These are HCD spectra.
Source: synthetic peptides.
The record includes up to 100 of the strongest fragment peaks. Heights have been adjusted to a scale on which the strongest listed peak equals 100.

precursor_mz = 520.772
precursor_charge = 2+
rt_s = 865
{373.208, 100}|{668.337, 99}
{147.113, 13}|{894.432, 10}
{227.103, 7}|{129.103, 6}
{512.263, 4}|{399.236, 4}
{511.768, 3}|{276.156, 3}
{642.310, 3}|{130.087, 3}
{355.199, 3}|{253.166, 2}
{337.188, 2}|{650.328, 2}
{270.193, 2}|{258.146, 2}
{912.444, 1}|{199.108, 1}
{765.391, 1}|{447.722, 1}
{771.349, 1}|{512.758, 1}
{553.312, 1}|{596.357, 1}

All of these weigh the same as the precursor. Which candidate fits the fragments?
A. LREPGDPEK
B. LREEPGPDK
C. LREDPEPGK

A

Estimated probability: 0.99
What each peak is: 147.113 y_1, 276.156 y_2, 373.208 y_3, 642.310 y_6, 771.349 y_7, 270.193 b_2, 399.236 b_3, 553.312 b_5, 668.337 b_6, 765.391 b_7, 894.432 b_8, 447.722 b_8 2+, 129.103 y_1-H2O, 130.087 y_1-NH3, 258.146 y_2-H2O, 355.199 y_3-H2O, 253.166 b_2-NH3, 650.328 b_6-H2O, 511.768 p-H2O 2+, 512.263 p-NH3 2+, 199.108 int. EP-CO, 227.103 int. EP